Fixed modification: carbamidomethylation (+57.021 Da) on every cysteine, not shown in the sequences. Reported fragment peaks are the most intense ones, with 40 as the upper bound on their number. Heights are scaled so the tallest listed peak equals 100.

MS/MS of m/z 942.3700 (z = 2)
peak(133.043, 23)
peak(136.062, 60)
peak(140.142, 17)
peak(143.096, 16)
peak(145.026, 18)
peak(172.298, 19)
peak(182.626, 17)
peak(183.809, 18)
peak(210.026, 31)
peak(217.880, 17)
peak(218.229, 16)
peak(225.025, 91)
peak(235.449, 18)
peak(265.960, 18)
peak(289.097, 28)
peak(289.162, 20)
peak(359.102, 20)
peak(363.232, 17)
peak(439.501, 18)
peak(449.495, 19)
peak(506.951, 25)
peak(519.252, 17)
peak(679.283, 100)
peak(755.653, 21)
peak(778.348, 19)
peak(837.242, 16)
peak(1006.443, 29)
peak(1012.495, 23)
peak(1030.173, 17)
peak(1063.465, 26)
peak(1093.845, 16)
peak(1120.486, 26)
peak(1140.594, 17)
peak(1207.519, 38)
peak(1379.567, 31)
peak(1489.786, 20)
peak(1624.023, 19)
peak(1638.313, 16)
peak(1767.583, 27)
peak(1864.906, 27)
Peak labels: 289.162 y3 +GGR | 519.252 y5 +ET | 679.283 y6 +C | 778.348 y7 +V | 1006.443 y9 +PM | 1063.465 y10 +G | 1120.486 y11 +G | 1207.519 y12 +S | 1379.567 y14 +GD | 359.102 b3-H2O | 133.043 immonium C(cam)
Peptide call: DTCQGDSGGPMVCETGGR
Reliability: confident, 99%
Elemental formula: C70H114N24O31S3
Monoisotopic mass: 1882.7244 Da
Mass error: +0.6 ppm
Backbone bonds with an ion: 9 of 17
Precursor neutral mass: 1882.725 Da
Order not shown by the fragments: D1-Q4, G5-D6, P10-M11, E14-T15, G16-R18

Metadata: Peptides were generated by digestion with trypsin. Measured on Q Exactive.